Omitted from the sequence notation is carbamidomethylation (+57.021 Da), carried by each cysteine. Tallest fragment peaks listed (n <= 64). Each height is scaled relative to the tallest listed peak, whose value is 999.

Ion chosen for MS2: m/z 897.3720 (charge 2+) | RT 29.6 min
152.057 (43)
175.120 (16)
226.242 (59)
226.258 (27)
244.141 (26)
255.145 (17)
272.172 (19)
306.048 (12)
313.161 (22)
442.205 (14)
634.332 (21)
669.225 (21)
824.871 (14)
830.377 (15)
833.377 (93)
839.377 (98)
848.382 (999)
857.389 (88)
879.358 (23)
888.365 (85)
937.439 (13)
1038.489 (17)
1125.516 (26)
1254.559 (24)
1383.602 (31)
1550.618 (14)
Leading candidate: RSS(ph)EESTSSESGAFPR, 0.95
Theoretical neutral mass: 1792.7265 Da
Precursor mass error: +1.6 ppm
Intensity explained: 79%
Cleavages seen: 9 of 15
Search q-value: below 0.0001
Stretches of unproven order: R1-S2, S8-E10, S11-F14
Fragment assignments:
m/z 175.12: y1
m/z 244.14: b2
m/z 255.15: y2-NH3
m/z 272.17: y2
m/z 313.16: b3-H3PO4
m/z 442.21: b4-H3PO4
m/z 634.33: y6
m/z 669.23: b5
m/z 833.38: y8-NH3
m/z 848.38: prec-H3PO4 2+
m/z 888.37: prec-H2O 2+
m/z 937.44: y9
m/z 1038.49: y10
m/z 1125.52: y11
m/z 1254.56: y12
m/z 1383.60: y13
m/z 1550.62: y14

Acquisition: The sample was obtained from Arabidopsis thaliana. The study tracks how the Arabidopsis phosphoproteome responds to abscisic acid over time in shoots and roots. Two-week-old wild-type Col-0 seedlings were treated with 50 µM ABA for 0, 15, 30 and 90 min, with three independent biological replicates per condition. The sample: strain: Col-0; genotype: wild type; material: shoot; treatment: abscisic acid (ABA); dose: 50 µM; time: 90 min; extract: phosphopeptide enrichment (HAMMOC). Proteolytic enzyme: trypsin. Precursors were fragmented using HCD; instrument: Q Exactive.